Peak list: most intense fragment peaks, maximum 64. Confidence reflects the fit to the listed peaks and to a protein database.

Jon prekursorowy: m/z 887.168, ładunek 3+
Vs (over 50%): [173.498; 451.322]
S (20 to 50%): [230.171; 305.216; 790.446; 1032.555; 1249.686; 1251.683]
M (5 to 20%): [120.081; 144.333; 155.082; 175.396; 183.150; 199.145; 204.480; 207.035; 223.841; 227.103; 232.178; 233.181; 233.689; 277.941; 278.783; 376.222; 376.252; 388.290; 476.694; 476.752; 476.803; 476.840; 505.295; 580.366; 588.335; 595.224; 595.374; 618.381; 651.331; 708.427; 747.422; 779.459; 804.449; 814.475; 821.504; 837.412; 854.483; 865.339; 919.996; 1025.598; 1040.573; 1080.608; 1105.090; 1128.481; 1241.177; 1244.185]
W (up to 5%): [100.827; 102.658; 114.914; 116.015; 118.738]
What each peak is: 451.322 y(1), 580.366 y(2), 708.427 y(3), 821.504 y(4), 1080.608 y(6), 814.475 y(8)++, 376.252 b(1), 505.295 b(2), 618.381 b(3), 747.422 b(4), 804.449 b(5), 1032.555 b(7), 790.446 b(9)++, 854.483 b(10)++, 919.996 b(11)++, 1040.573 b(13)++, 1105.090 b(14)++, 305.216 tag ion
Potential peptides:
#1 [+304.2071]-AELEGLDK[+304.2071]DQMLQEK[+304.2071] (prob. 0.99)
Chemical formula: C97[13C]21H198N22[15N]6O37S
Monoisotopic mass: 2658.4720 Da
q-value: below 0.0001
Protein: Myocardin-related transcription factor A (Mrtfa, Q8K4J6)
Protein positions: 553-567
Species: Mus musculus
Order not fixed by the main ion series: L6-D7, K8-D9

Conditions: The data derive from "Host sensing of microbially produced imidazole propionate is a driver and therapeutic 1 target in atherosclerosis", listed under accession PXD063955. In terms of species, the sample is from Mus musculus. The study tests whether the microbial metabolite imidazole propionate (ImP) drives atherosclerosis through the imidazoline-1 receptor in myeloid cells. Mouse bone marrow-derived macrophages and embryonic fibroblasts were treated in vitro with or without ImP (10 µM), with or without the receptor antagonist AGN192403, for 3 h, then analysed by proteomics and phosphoproteomics. For digestion, trypsin was used. Precursors were fragmented using HCD; instrument: Orbitrap Fusion.